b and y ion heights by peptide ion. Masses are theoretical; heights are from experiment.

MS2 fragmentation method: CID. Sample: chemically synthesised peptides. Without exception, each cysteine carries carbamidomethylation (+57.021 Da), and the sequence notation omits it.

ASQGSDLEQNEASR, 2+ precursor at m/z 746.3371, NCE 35
262.151	18	y2
287.135	2	b3
333.188	24	y3
344.156	4	b4
417.191	1	y7(2+)
431.188	4	b5
462.231	18	y4
473.733	1	y8(2+)
531.247	2	y9(2+)
546.215	13	b6
576.274	58	y5
603.273	2	y11(2+)
659.299	28	b7
667.303	75	y12(2+)
704.332	65	y6
710.819	19	y13(2+)
788.342	20	b8
833.375	100	y7
916.401	17	b9
946.459	45	y8
1030.444	7	b10
1061.486	39	y9
1148.518	23	y10
1159.486	16	b11
1205.539	53	y11
1230.523	14	b12
1317.555	5	b13
1333.598	1	y12

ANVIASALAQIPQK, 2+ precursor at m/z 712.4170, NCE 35
275.171	1	y2
285.156	5	b3
372.224	90	y3
398.240	4	b4
399.248	1	y7(2+)
469.277	4	b5
485.308	50	y4
556.309	3	b6
613.367	30	y5
619.877	2	y12(2+)
627.346	7	b7
676.898	1	y13(2+)
684.404	40	y6
740.430	15	b8
797.488	20	y7
811.467	26	b9
868.525	7	y8
939.526	35	b10
955.557	11	y9
1026.594	11	y10
1052.610	100	b11
1139.678	4	y11
1149.663	1	b12
1238.747	1	y12
1277.721	4	b13

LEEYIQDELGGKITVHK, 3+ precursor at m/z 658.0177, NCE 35
243.134	9	b2
284.172	1	y2
299.190	1	y5(2+)
363.237	1	y6(2+)
372.177	4	b3
383.240	1	y3
391.748	1	y7(2+)
420.259	1	y8(2+)
476.801	1	y9(2+)
484.288	1	y4
535.240	4	b4
541.322	3	y10(2+)
597.372	2	y5
598.835	3	y11(2+)
648.324	10	b5
662.865	1	y12(2+)
688.341	1	b12(2+)
719.407	18	y13(2+)
725.467	1	y6
744.883	1	b13(2+)
776.383	1	b6
782.488	1	y7
795.406	1	b14(2+)
800.938	30	y14(2+)
839.510	1	y8
844.941	1	b15(2+)
865.460	100	y15(2+)
891.409	1	b7
913.470	3	b16(2+)
929.981	13	y16(2+)
952.594	1	y9
1020.452	1	b8
1081.636	1	y10
1133.536	1	b9
1190.558	1	b10
1196.663	1	y11
1247.579	1	b11
1375.674	1	b12
1600.869	1	y14
1688.874	1	b15

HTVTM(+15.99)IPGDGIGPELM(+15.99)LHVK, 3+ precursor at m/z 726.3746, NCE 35
220.119	1	b4(2+)
239.114	4	b2
246.181	4	y2
293.636	1	b5(2+)
322.183	1	y5(2+)
338.182	1	b3
350.178	2	b6(2+)
383.240	5	y3
398.705	3	b7(2+)
427.215	1	b8(2+)
439.230	1	b4
443.247	1	y7(2+)
484.729	1	b9(2+)
491.773	33	y8(2+)
496.324	8	y4
513.240	10	b10(2+)
520.284	77	y9(2+)
569.782	10	b11(2+)
576.826	8	y10(2+)
586.265	6	b5
598.292	12	b12(2+)
605.337	29	y11(2+)
643.360	12	y5
662.850	5	y12(2+)
691.361	10	y13(2+)
699.349	100	b6
711.340	8	b14(2+)
739.887	33	y14(2+)
756.444	10	y6
767.882	6	b15(2+)
841.400	12	b16(2+)
853.424	4	b8
869.947	3	y16(2+)
885.486	7	y7
897.942	13	b17(2+)
920.471	15	y17(2+)
966.471	11	b18(2+)
968.451	20	b9
970.005	24	y18(2+)
982.539	39	y8
1016.006	8	b19(2+)
1020.529	11	y19(2+)
1025.472	31	b10
1039.560	56	y9
1138.556	29	b11
1152.645	2	y10
1195.578	11	b12
1209.666	3	y11
1292.630	1	b13
1381.714	1	y13
1421.673	1	b14
1478.767	2	y14

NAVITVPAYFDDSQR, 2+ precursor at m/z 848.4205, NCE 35
285.156	7	b3
303.178	1	y2
390.210	1	y3
398.240	3	b4
465.701	1	y7(2+)
499.287	3	b5
501.220	1	y8(2+)
505.237	1	y4
598.356	16	b6
599.280	5	y10(2+)
620.263	3	y5
649.804	1	y11(2+)
695.409	2	b7
706.346	3	y12(2+)
755.880	5	y13(2+)
766.446	1	b8
767.332	4	y6
791.399	1	y14(2+)
929.509	1	b9
930.395	2	y7
1001.432	1	y8
1076.578	7	b10
1098.485	100	y9
1191.604	7	b11
1197.553	7	y10
1298.601	10	y11
1306.631	1	b12
1411.685	7	y12
1510.754	1	y13
1521.722	1	b14

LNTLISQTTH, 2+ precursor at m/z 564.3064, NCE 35
228.134	8	b2
257.124	2	y2
287.135	1	y5(2+)
329.182	9	b3
343.677	1	y6(2+)
358.172	5	y3
400.219	1	y7(2+)
442.266	24	b4
450.743	2	y8(2+)
486.231	5	y4
507.764	1	y9(2+)
555.350	100	b5
573.263	34	y5
642.382	2	b6
686.347	37	y6
770.441	2	b7
799.431	11	y7
871.488	1	b8
900.479	16	y8
972.536	1	b9
1014.521	1	y9

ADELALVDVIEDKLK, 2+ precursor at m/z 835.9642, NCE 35
260.197	2	y2
316.114	5	b3
388.292	9	y3
429.198	9	b4
480.274	3	y8(2+)
500.235	15	b5
503.319	10	y4
529.808	1	y9(2+)
586.350	4	y10(2+)
613.319	21	b6
621.869	11	y11(2+)
632.361	15	y5
678.411	14	y12(2+)
706.369	1	b13(2+)
712.388	17	b7
742.932	30	y13(2+)
745.445	23	y6
800.446	3	y14(2+)
827.415	3	b8
844.514	34	y7
926.483	11	b9
959.541	100	y8
1039.567	6	b10
1058.609	93	y9
1168.610	3	b11
1171.693	63	y10
1242.730	34	y11
1283.637	4	b12
1355.814	3	y12
1411.731	2	b13
1484.857	1	y13
1524.816	9	b14